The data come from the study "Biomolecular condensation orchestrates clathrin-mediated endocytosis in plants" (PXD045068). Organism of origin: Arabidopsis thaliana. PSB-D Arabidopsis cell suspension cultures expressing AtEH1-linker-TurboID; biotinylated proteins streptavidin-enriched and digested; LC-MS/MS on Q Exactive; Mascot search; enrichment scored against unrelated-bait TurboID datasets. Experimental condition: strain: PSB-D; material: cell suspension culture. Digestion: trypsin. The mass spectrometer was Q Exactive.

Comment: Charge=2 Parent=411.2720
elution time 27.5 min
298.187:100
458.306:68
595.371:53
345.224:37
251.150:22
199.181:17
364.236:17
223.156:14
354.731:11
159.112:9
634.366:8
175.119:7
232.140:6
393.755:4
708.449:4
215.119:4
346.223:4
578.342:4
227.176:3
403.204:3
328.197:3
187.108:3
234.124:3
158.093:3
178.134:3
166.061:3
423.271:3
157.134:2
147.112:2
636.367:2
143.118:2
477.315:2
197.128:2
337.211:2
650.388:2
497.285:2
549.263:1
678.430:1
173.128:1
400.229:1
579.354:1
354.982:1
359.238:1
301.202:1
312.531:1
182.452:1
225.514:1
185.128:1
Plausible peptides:
1. LLHLLGR (99%)
Formula: C38H68N12O8
Theoretical neutral mass: 820.5283 Da
Precursor error: +1.4 ppm
Bond coverage: 6 of 6
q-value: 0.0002
Precursor neutral mass: 820.529 Da
Ions assigned: 158.093 -> y1-NH3, 175.119 -> y1, 199.181 -> a2, 223.156 -> int. LH-CO, 227.176 -> b2, 232.140 -> y2, 251.150 -> int. LH, 298.187 -> y5^2, 328.197 -> y3-NH3, 345.224 -> y3, 346.223 -> b3-H2O, 354.731 -> y6^2, 364.236 -> b3, 458.306 -> y4, 477.315 -> b4, 578.342 -> y5-NH3, 595.371 -> y5, 708.449 -> y6